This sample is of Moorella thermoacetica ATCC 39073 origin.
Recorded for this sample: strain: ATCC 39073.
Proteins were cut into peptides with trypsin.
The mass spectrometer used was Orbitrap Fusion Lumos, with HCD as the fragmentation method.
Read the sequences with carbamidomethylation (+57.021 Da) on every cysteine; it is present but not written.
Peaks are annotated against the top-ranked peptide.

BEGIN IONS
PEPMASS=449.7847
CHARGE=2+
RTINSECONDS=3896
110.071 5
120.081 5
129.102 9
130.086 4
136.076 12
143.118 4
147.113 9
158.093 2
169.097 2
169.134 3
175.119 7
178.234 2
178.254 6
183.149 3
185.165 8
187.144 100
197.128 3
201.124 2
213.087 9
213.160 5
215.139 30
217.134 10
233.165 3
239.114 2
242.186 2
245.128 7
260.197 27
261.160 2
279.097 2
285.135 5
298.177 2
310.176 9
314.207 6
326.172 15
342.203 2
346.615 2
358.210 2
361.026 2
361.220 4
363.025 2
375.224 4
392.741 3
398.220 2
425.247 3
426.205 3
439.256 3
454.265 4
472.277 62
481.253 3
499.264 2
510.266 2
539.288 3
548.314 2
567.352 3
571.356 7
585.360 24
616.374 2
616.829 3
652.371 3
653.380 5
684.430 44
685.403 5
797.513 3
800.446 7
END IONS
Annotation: y1-H2O at 129.10, y1-NH3 at 130.09, y1 at 147.11, internal-LV-CO at 185.17, a2 at 187.14, b2-H2O at 197.13, internal-PD at 213.09, internal-LV at 213.16, b2 at 215.14, y2-H2O at 242.19, y2 at 260.20, b3 at 314.21, internal-LPD at 326.17, y3 at 375.22, internal-LPDL at 439.26, y4-H2O at 454.27, y4 at 472.28, y5-H2O at 567.35, y5 at 585.36, y6 at 684.43, y7 at 797.51
Match: TLVLPDLK
How sure: 99%
Modified residues: none
Calculated mass: 897.5535 Da
Precursor error: +1.5 ppm
Explained intensity: 70%
Cleavages seen: 7 of 7
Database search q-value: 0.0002
Specificity: one end was not made by the enzyme
Order not fixed by the main ion series: none